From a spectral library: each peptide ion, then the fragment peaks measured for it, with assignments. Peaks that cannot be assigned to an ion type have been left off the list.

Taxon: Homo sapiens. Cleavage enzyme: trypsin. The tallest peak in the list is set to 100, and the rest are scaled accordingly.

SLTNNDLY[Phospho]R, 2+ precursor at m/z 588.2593
975.391		100 y7
874.349		63 y6
857.321		17 y6-NH3
760.302		71 y5
646.261		50 y4
645.279		9 b6
579.741		13 prec-NH3++
579.251		7 prec-H2O++
536.232		8 y8-NH3++
531.230		17 y3
488.198		23 y7++
479.690		10 y7-NH3++
418.147		30 y2
Reliability: 99%